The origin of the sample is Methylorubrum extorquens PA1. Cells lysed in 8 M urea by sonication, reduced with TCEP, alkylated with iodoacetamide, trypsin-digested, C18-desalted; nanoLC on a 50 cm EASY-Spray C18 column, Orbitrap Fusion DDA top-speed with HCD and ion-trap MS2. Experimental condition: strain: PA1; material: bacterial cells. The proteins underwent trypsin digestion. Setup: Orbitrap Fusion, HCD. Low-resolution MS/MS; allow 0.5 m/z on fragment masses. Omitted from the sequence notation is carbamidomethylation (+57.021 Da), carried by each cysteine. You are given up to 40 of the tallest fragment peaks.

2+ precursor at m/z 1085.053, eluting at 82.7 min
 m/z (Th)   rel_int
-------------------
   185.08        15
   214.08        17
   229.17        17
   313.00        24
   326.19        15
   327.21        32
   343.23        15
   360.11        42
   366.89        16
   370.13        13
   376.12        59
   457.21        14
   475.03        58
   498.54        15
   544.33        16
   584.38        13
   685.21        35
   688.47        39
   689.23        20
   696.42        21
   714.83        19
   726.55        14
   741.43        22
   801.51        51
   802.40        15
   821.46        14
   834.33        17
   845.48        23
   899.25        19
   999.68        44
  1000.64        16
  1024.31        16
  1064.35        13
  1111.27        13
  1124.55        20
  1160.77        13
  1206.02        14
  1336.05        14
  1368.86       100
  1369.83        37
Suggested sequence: DMEVVNLPSGQPTLNLTGGAR (90%)
Formula: C91H153N27O32S; Monoisotopic mass: 2168.0896 Da; Intensity explained: 55%; Bonds covered: 6 of 20; Order not shown by the fragments: D1-E3, V5-N6, P8-Q11, P12-T17, G18-R21
Assignments:
m/z 229.17: b2-H2O or y2-NH3
m/z 343.23: y4-NH3
m/z 360.11: y4
m/z 376.12: b3
m/z 457.21: b4-H2O
m/z 475.03: b4
m/z 685.21: y14(2+)
m/z 688.47: y7 or b6
m/z 741.43: y15(2+)
m/z 801.51: y8 or b7
m/z 999.68: y10
m/z 1000.64: y10+i
m/z 1368.86: y14
m/z 1369.83: y14+i